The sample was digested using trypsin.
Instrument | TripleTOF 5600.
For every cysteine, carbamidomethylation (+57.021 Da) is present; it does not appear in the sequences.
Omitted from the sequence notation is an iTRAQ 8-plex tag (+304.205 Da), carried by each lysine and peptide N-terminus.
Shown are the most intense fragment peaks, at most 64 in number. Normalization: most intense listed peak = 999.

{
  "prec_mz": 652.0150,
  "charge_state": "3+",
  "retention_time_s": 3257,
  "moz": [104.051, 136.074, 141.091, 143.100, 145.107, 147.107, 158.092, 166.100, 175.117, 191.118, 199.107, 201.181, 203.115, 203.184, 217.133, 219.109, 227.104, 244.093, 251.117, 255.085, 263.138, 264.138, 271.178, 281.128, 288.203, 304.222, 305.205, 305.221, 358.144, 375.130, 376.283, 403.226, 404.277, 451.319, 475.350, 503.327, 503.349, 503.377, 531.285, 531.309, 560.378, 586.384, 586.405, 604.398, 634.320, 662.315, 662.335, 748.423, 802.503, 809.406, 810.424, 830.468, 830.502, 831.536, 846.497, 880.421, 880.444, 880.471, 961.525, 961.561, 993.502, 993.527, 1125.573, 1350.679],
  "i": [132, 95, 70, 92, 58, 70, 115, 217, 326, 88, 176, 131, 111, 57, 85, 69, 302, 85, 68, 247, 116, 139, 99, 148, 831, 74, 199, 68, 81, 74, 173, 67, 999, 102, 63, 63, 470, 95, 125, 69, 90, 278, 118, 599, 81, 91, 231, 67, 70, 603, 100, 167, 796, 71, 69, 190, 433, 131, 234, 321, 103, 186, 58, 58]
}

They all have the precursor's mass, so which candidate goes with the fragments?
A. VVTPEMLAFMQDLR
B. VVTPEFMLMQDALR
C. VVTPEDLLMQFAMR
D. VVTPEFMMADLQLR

Best fit: A
Count of matched b and y ions: 14 for A, 7 for B, 6 for C and 7 for D.

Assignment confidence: 99%
Peak annotations: Imm-M = 104.051; y1-NH3 = 158.092; y1 = 175.117; TP internal = 199.107; PE internal = 227.104; QD internal = 244.093; y2-NH3 = 271.178; y2 = 288.203; PEM internal = 358.144; a1 = 376.283; y3 = 403.226; b1 = 404.277; a2 = 475.350; b2 = 503.349; y4 = 531.285; b3-H2O = 586.384; b3 = 604.398; y5 = 662.335; a5 = 802.503; y6 = 809.406; b5 = 830.502; y7 = 880.444; b6 = 961.525; y8 = 993.527; y11 = 1350.679